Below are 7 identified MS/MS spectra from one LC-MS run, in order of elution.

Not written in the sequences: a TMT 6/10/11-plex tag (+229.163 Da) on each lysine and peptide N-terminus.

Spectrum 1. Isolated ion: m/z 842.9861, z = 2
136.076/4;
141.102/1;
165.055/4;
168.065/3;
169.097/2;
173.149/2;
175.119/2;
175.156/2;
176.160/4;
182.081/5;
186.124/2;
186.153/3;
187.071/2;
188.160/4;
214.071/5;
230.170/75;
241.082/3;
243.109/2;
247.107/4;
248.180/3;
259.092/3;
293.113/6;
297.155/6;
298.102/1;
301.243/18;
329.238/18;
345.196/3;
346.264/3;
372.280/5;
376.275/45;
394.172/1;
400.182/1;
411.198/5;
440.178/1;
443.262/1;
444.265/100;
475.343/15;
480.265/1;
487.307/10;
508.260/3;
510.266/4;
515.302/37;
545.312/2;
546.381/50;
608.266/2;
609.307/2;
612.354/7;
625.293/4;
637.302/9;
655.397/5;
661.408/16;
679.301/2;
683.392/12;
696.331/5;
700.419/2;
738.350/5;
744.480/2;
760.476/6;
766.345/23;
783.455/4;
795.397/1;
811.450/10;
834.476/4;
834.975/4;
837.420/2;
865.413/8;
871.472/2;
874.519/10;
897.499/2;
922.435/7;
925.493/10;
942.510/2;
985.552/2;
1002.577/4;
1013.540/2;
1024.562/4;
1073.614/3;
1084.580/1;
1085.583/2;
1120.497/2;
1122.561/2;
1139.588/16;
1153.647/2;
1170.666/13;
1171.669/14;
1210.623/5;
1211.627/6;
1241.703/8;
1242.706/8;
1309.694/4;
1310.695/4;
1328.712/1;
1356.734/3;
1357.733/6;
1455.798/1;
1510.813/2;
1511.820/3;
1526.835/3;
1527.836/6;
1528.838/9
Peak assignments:
141.102: int(AP-CO)
169.097: int(AP)
187.071: int(DA)
230.170: whole tag
243.109: int(QN)
297.155: int(PAQ)
301.243: a1
329.238: b1
376.275: y1
400.182: int(NVDA)
411.198: int(PAQN)
444.265: b2
475.343: y2
487.307: a3
510.266: int(PAQNV)
515.302: b3
546.381: y3
612.354: b4
625.293: int(PAQNVD)
655.397: a5
661.408: y4
683.392: b5
760.476: y5
783.455: a6
811.450: b6
834.476: prec-NH3²⁺
834.975: prec-NH3²⁺ isotope
874.519: y6
897.499: a7
925.493: b7
985.552: y7-NH3
1002.577: y7
1024.562: b8
1073.614: y8
1122.561: b9-NH3
1139.588: b9
1153.647: y9-NH3
1170.666: y9
1171.669: y9 isotope
1210.623: b10
1211.627: b10 isotope
1241.703: y10
1242.706: y10 isotope
1309.694: b11
1310.695: b11 isotope
1356.734: y11
Peptide candidates:
#1 VDAPAQNVDAVK (prob. 99%)
Calculated mass: 1683.9561 Da; Intensity explained: 75%; Source protein: RE59932p (Dmel\CG12121, Q9W366); Residues the ladder does not order: none

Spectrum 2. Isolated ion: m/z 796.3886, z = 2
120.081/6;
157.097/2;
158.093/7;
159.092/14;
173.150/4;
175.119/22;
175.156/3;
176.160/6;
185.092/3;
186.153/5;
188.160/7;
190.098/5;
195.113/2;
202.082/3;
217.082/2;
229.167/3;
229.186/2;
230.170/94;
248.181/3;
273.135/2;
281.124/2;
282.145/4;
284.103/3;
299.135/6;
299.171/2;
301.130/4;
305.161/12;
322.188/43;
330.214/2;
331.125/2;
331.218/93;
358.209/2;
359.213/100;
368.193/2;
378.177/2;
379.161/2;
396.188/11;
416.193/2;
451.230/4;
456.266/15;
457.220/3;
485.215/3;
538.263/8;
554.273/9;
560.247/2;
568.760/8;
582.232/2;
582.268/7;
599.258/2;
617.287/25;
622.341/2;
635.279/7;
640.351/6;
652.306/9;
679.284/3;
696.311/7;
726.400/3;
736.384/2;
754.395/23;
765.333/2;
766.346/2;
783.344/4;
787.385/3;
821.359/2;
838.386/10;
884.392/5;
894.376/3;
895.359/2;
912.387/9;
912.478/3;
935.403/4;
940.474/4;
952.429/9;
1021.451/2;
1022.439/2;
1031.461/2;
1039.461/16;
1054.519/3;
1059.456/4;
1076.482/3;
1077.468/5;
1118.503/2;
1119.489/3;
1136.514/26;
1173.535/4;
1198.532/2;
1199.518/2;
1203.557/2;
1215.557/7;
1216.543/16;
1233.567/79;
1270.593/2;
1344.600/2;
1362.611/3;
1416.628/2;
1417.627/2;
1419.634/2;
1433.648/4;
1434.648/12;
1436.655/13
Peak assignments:
120.081: immonium F
157.097: int(PS-CO)
158.093: y1-NH3
159.092: immonium W
175.119: y1
185.092: int(PS)
195.113: int(PP)
202.082: int(SN)
217.082: int(SE)
230.170: whole tag
273.135: int(NW-CO)
281.124: int(PSN-H2O)
282.145: int(PPS)
299.135: int(PSN)
301.130: int(NW)
305.161: y2-NH3
322.188: y2
331.125: int(NSE)
331.218: a1
359.213: b1
396.188: int(PPSN)
451.230: y3
456.266: b2
485.215: int(PSNW)
538.263: y4
560.247: y9-NH3²⁺
568.760: y9²⁺
582.268: int(PPSNW)
599.258: int(PSNWN)
617.287: y10²⁺
622.341: b4-H2O
635.279: y5-NH3
640.351: b4
652.306: y5
696.311: int(PPSNWN)
726.400: a5
736.384: b5-H2O
754.395: b5
787.385: prec-H2O²⁺
821.359: y6-NH3
838.386: y6
912.478: a6
935.403: y7-NH3
940.474: b6
952.429: y7
1021.451: y8-H2O
1022.439: y8-NH3
1039.461: y8
1054.519: b7
1118.503: y9-H2O
1119.489: y9-NH3
1136.514: y9
1215.557: y10-H2O
1216.543: y10-NH3
1233.567: y10
1270.593: b9
Peptide candidates:
#1 EPPSNWNSEFR (prob. 99%)
Calculated mass: 1590.7630 Da; Intensity explained: 82%; Source protein: Maltase A1 (Mal-A1, P07190); Residues the ladder does not order: none

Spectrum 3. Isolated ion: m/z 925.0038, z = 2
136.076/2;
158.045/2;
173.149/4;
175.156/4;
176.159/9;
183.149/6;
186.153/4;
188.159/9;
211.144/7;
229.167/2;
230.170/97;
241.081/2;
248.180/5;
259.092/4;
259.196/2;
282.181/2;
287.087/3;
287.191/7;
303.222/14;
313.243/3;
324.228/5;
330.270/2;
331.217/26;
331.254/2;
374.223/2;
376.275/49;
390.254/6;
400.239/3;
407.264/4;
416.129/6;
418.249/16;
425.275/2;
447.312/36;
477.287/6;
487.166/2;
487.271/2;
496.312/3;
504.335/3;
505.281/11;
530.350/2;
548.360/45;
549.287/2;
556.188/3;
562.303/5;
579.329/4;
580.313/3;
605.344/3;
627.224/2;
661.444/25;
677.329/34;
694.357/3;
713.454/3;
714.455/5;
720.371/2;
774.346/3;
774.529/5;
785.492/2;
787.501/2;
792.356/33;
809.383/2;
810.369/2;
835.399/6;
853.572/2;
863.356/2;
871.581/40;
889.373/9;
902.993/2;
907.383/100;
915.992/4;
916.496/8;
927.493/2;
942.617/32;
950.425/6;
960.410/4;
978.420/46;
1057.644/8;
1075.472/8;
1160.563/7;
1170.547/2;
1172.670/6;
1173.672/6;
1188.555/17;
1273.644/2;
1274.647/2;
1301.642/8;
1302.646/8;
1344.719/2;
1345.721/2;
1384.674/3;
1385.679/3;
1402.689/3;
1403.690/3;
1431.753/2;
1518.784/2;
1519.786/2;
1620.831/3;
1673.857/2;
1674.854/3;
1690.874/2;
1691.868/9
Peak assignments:
183.149: int(PL-CO)
211.144: int(PL)
230.170: whole tag
282.181: int(APL)
303.222: a1
324.228: int(PLL)
331.217: b1
376.275: y1
390.254: a2
400.239: b2-H2O
418.249: b2
425.275: int(PLLT)
447.312: y2
477.287: a3
487.271: b3-H2O
496.312: int(PLLTA)
505.281: b3
530.350: y3-H2O
548.360: y3
562.303: b4
661.444: y4
677.329: b5
774.346: b6-H2O
774.529: y5
792.356: b6
853.572: y6-H2O
871.581: y6
889.373: b7-H2O
907.383: b7
915.992: prec-H2O²⁺
916.496: prec-H2O²⁺ isotope
942.617: y7
950.425: a8
960.410: b8-H2O
978.420: b8
1057.644: y8
1075.472: b9
1160.563: a10
1170.547: b10-H2O
1172.670: y9
1173.672: y9 isotope
1188.555: b10
1273.644: a11
1274.647: a11 isotope
1301.642: b11
1302.646: b11 isotope
1344.719: y11
1345.721: y11 isotope
1384.674: b12-H2O
1385.679: b12-H2O isotope
1402.689: b12
1403.690: b12 isotope
1431.753: y12
1518.784: y13
1519.786: y13 isotope
Peptide candidates:
#1 TSSGDDDAPLLTAK (prob. 99%)
Calculated mass: 1847.9882 Da; Intensity explained: 84%; Source protein: GH28815p (CG18238, Q6NL44); Residues the ladder does not order: none

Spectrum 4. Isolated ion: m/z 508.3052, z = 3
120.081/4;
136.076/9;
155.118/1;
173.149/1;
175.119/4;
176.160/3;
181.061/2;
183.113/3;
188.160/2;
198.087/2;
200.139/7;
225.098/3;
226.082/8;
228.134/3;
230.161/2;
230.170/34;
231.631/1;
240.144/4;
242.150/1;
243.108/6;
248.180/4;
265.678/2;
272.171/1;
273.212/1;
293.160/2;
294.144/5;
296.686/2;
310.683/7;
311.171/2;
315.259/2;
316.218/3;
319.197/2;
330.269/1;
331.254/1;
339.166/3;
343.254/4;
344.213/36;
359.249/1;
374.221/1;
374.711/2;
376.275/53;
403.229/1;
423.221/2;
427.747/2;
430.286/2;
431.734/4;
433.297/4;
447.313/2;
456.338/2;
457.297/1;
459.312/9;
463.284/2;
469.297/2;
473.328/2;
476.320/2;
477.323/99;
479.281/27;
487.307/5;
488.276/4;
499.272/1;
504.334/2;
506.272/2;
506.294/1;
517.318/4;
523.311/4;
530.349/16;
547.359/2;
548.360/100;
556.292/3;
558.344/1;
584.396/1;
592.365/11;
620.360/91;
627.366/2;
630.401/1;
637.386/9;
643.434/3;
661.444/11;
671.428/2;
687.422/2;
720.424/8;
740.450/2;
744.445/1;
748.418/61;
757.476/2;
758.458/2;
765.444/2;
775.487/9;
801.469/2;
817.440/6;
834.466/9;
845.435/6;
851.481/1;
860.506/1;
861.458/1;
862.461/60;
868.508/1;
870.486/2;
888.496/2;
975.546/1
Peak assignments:
136.076: immonium Y
200.139: int(NL-CO)
228.134: int(NL)
230.161: y2-H2O²⁺
230.170: whole tag
242.150: int(LQ)
243.108: int(QN)
265.678: y3-H2O²⁺
316.218: a1
344.213: b1
359.249: y1-NH3
376.275: y1
459.312: y2-H2O
477.323: y2
479.281: a2
530.349: y3-H2O
548.360: y3
592.365: a3
620.360: b3
643.434: y4-H2O
661.444: y4
720.424: a4
748.418: b4
757.476: y5-H2O
758.458: y5-NH3
775.487: y5
834.466: a5
845.435: b5-NH3
862.461: b5
975.546: b6
Peptide candidates:
#1 NYLQNLATK (prob. 99%)
Calculated mass: 1521.8921 Da; Intensity explained: 80%; Source protein: Tiggrin (Tig, Q9VMD9); Residues the ladder does not order: Y2-L3

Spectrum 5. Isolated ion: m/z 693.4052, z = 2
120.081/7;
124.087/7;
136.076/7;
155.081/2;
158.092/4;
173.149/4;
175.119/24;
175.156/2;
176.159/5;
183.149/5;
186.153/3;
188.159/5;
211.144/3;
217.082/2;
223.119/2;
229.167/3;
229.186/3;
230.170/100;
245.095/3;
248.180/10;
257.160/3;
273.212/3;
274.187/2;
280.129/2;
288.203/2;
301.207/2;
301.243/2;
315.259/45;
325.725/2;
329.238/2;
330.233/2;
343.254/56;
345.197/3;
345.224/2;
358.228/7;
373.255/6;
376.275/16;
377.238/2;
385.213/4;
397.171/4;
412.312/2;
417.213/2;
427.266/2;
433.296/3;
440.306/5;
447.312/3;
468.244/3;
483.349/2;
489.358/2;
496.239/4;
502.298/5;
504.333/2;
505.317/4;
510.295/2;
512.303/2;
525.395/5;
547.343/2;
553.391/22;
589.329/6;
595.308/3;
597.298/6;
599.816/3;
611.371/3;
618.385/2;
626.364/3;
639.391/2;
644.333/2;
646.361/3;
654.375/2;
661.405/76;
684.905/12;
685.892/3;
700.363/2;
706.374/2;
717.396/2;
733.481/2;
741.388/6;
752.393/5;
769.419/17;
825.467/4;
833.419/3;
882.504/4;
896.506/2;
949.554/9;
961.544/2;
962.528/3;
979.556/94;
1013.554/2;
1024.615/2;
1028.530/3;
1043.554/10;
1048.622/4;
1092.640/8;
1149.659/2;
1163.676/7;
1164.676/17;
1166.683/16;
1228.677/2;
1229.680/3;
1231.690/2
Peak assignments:
158.092: y1-NH3
175.119: y1
230.170: whole tag
257.160: y2-NH3
274.187: y2
315.259: a1
343.254: b1
373.255: y3
385.213: y7-CH4SO²⁺
412.312: a2
417.213: y7²⁺
440.306: b2
502.298: y4
525.395: a3
553.391: b3
589.329: y5
661.405: prec-CH4SO²⁺
733.481: b5-CH4SO
769.419: y7-CH4SO
833.419: y7
882.504: y8-CH4SO
949.554: b7-CH4SO
979.556: y9-CH4SO
1013.554: b7
1043.554: y9
1048.622: b8-CH4SO
Peptide candidates:
#1 LPLPM(ox)SEVVR (prob. 99%)
Calculated mass: 1384.7951 Da; Intensity explained: 65%; Source protein: E1 ubiquitin-activating enzyme (Uba1, Q8T0L3); Residues the ladder does not order: P4-M5

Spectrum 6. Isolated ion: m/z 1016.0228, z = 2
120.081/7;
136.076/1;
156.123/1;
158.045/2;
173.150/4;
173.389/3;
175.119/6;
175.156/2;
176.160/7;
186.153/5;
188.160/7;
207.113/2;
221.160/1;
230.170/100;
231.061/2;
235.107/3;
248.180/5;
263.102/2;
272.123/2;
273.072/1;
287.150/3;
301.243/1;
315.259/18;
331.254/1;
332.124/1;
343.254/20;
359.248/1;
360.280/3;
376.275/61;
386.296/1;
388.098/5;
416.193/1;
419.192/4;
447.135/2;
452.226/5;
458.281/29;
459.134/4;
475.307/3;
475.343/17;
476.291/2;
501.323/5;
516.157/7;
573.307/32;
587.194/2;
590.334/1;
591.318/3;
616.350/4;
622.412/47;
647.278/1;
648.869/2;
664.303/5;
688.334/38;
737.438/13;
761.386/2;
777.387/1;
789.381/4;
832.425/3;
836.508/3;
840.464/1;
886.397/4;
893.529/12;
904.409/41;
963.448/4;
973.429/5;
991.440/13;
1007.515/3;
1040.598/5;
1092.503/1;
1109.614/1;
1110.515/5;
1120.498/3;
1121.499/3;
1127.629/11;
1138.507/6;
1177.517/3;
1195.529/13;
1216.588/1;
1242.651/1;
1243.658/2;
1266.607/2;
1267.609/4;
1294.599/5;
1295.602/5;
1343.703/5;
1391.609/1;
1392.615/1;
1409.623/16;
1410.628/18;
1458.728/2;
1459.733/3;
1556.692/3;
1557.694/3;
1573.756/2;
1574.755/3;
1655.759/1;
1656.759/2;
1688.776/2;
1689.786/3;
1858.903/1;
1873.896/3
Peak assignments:
120.081: immonium F
207.113: int(SF-CO)
230.170: whole tag
231.061: int(DD)
235.107: int(SF)
263.102: int(DF)
272.123: int(GVD)
315.259: a1
343.254: b1
359.248: y1-NH3
376.275: y1
419.192: int(FGVD)
447.135: int(DDDT)
458.281: b2
475.343: y2
573.307: b3
622.412: y3
688.334: b4
737.438: y4
761.386: a5
789.381: b5
836.508: y5
886.397: b6-H2O
893.529: y6
904.409: b6
963.448: a7
973.429: b7-H2O
991.440: b7
1040.598: y7
1109.614: y8-H2O
1110.515: a8
1120.498: b8-H2O
1121.499: b8-H2O isotope
1127.629: y8
1138.507: b8
1177.517: b9-H2O
1195.529: b9
1242.651: y9
1266.607: a10
1294.599: b10
1295.602: b10 isotope
1343.703: y10
1391.609: b11-H2O
1392.615: b11-H2O isotope
1409.623: b11
1410.628: b11 isotope
1458.728: y11
1459.733: y11 isotope
1556.692: b12
1557.694: b12 isotope
1573.756: y12
1574.755: y12 isotope
1655.759: b13
1688.776: y13
1689.786: y13 isotope
Peptide candidates:
#1 IDDDTDSFGVDFVK (prob. 99%)
Calculated mass: 2030.0250 Da; Intensity explained: 83%; Source protein: Hulk, isoform F (hlk, E1JGY6); Residues the ladder does not order: none

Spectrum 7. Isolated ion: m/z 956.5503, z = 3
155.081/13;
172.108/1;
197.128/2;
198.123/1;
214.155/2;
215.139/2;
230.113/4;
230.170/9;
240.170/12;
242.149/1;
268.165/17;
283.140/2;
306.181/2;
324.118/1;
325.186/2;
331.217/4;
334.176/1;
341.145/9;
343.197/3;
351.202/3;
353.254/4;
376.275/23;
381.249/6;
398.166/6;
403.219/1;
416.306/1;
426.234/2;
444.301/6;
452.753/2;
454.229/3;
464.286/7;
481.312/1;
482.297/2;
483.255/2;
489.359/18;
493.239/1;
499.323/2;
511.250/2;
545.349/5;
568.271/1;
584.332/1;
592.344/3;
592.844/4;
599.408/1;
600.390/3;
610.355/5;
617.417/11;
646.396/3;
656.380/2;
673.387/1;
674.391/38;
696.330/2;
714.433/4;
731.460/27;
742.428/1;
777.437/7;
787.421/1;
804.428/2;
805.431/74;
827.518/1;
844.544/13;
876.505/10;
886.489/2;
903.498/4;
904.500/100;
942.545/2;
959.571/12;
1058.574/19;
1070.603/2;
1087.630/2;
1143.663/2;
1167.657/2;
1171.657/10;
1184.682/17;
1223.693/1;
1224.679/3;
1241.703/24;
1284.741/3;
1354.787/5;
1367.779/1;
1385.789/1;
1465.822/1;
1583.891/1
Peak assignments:
155.081: int(PG)
197.128: int(VP)
214.155: int(QL-CO)
215.139: int(IT)
230.113: int(TQ)
230.170: whole tag
242.149: int(QL)
268.165: int(PGI)
283.140: int(GPQ)
325.186: int(LTQ-H2O)
331.217: b1
341.145: int(PQD)
343.197: int(LTQ)
376.275: y1
381.249: int(PGIL)
398.166: int(GPQD)
416.306: a2
444.301: b2
454.229: int(PQDI)
482.297: int(PGILT)
489.359: y2
545.349: b3
568.271: int(PQDIN)
584.332: y8-NH3²⁺
592.844: y8²⁺
599.408: y3-H2O
600.390: y3-NH3
610.355: int(PGILTQ)
617.417: y3
646.396: a4
656.380: b4-H2O
674.391: b4
696.330: int(PQDINQ)
714.433: y4-NH3
731.460: y4
777.437: a5
787.421: b5-H2O
805.431: b5
827.518: y5-NH3
844.544: y5
876.505: a6
886.489: b6-H2O
904.500: b6
942.545: y6-NH3
959.571: y6
1058.574: b8
1070.603: y7-NH3
1087.630: y7
1143.663: a9
1167.657: y8-NH3
1171.657: b9
1184.682: y8
1223.693: y9-H2O
1224.679: y9-NH3
1241.703: y9
1284.741: b10
1354.787: y10
1367.779: b11-H2O
1385.789: b11
1465.822: y11-NH3
1583.891: y12
Peptide candidates:
#1 TITEMVPGILTQLGPQDINQLK (prob. 99%)
Calculated mass: 2866.6244 Da; Intensity explained: 91%; Source protein: Transcription factor BTF3 (bic, Q9U9Q7); Residues the ladder does not order: P7-G8

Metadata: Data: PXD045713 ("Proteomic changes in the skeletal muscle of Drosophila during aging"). Sample species: Drosophila melanogaster. The study asks how the skeletal muscle proteome of Drosophila changes with age, as part of work on the ubiquitin-conjugating enzyme UBE2D/eff in proteostasis. Thoraces from young (1-week) and old (8-week) male w1118 flies (5 biological replicates each) were TMT-labelled, pooled and fractionated, so every run holds all samples. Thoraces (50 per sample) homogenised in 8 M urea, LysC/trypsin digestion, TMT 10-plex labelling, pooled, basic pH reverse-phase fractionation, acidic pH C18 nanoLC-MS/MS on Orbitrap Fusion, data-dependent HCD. Experimental condition: run type: fraction series; strain: w1118; material: thorax (skeletal muscle), male; mixed conditions: age 1 week and 8 weeks; fraction: 8. The digestion used trypsin. Note that the data were acquired on Orbitrap Fusion with HCD fragmentation.